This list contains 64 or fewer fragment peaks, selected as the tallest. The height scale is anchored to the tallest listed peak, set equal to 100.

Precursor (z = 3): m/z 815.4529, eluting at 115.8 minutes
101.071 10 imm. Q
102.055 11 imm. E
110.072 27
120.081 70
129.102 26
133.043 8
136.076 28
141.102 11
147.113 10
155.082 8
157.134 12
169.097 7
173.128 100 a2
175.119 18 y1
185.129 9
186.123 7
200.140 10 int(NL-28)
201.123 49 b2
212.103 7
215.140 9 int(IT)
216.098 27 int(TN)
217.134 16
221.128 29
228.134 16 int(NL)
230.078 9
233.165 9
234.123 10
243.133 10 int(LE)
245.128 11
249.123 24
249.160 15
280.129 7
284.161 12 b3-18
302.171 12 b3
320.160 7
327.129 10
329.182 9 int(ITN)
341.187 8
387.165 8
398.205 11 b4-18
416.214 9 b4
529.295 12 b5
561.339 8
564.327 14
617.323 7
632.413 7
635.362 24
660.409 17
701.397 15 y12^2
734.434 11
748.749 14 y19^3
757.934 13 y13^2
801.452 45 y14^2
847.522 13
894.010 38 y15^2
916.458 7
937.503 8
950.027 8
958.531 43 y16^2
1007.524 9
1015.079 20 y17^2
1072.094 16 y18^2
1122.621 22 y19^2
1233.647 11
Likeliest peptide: SITNLEK[+57.0215]SLTSLSEVVLQNRR 40%
Observed mass: 2443.337 Da

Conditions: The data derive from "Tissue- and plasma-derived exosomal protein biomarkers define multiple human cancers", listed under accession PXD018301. Organisms in this study: Homo sapiens and Mus musculus. Experimental condition: strain: Pan02 (pancreatic cancer cell line); material: exosomes from cell culture supernatant; extract: sequential ultracentrifugation, tryptic digest. Digest: trypsin. How were the ions fragmented? By HCD.